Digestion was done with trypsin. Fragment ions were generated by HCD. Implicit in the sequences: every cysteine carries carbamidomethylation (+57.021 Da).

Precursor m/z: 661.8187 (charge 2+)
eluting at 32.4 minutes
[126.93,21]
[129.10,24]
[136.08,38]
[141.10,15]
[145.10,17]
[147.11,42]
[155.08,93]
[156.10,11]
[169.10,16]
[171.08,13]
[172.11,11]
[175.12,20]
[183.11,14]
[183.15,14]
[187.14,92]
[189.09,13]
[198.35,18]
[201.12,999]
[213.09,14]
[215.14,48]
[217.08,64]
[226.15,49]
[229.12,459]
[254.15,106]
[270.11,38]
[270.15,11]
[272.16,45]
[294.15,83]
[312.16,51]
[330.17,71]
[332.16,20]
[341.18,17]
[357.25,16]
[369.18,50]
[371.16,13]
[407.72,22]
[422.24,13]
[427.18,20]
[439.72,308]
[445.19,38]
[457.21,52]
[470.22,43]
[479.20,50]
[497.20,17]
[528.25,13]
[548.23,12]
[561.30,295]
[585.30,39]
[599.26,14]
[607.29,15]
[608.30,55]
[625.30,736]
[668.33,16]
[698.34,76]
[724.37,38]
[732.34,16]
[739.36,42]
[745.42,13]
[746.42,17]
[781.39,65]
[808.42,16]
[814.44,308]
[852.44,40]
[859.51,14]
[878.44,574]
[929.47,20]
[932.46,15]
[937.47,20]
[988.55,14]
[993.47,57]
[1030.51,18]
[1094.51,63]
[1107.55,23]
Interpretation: DITDPGVPAYM[Oxidation]K
Conf.: 99%
Chemical formula: C58H91N13O20S
Share of listed intensity explained: 88%
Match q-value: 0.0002
Order taken from the database: D1-I2, P8-A9
Fragment annotation: y1 (147.11); y2 (294.15); y3 (457.21); y5 (625.30); y6 (724.37); y7 (781.39); y8 (878.44); y8^2 (439.72); y9 (993.47); y10 (1094.51); b2 (229.12); b3 (330.17); b4 (445.19); b6 (599.26); b7 (698.34); y1-18 (129.10); y5-64 (561.30); y8-64 (814.44); y8-64^2 (407.72); y9-64 (929.47); y10-64 (1030.51); b3-18 (312.16); b4-18 (427.18); a2 (201.12); internal PA-28 (141.10); internal PG (155.08); internal PA (169.10); internal IT-28 (187.14); internal TD-28 (189.09); internal DP (213.09); internal IT (215.14); internal TD (217.08); internal PGV (254.15); internal DPG (270.11); internal PAY (332.16); internal DPGV (369.18); internal TDPG (371.16); internal PGVPA (422.24); internal PAYM[Oxidation] (479.20); internal PGVPAY (585.30); immonium Y (136.08)